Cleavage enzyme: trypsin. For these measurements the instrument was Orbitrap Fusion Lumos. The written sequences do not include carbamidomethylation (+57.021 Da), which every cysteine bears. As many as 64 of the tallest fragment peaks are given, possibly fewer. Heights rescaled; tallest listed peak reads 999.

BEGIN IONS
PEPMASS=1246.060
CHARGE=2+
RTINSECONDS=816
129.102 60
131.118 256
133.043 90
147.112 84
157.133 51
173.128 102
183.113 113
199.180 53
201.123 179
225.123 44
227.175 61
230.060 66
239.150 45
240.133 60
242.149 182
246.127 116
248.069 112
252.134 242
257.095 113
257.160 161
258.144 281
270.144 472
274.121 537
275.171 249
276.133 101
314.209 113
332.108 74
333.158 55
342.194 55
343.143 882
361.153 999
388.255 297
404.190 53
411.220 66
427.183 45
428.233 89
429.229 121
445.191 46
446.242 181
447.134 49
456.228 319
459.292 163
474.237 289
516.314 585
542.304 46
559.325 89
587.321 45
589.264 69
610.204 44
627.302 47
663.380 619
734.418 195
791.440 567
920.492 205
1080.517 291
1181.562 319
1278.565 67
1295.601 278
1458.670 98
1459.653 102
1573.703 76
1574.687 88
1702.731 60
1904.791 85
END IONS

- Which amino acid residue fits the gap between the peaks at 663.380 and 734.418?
  It works out to 71.038, which fits alanine (A) (residue mass 71.037).

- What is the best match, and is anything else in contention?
  LCSLLDSEDYNTCEGAFGALQK - secure

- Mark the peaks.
  147.112 = y1, 275.171 = y2, 388.255 = y3, 459.292 = y4, 516.314 = y5, 663.380 = y6, 734.418 = y7, 791.440 = y8, 1080.517 = y10, 1181.562 = y11, 1295.601 = y12, 1458.670 = y13, 1573.703 = y14, 1702.731 = y15, 1904.791 = y17, 274.121 = b2, 361.153 = b3, 474.237 = b4, 587.321 = b5, 129.102 = y1-H2O, 257.160 = y2-H2O, 258.144 = y2-NH3, 1278.565 = y12-NH3, 343.143 = b3-H2O, 456.228 = b4-H2O, 246.127 = a2, 333.158 = a3, 446.242 = a4, 559.325 = a5, 173.128 = int(SL-CO), 183.113 = int(SL-H2O), 199.180 = int(LL-CO), 201.123 = int(SL), 227.175 = int(LL), 230.060 = int(CS-H2O), 242.149 = int(LQ), 248.069 = int(CS), 276.133 = int(GAF), 314.209 = int(SLL), 332.108 = int(DSE), 445.191 = int(LDSE), 447.134 = int(DSED), 133.043 = Imm-C(cam)

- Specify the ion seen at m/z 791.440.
  m/z 791.440, ion y8, the last 8 residues (GAFGALQK), charge 1+.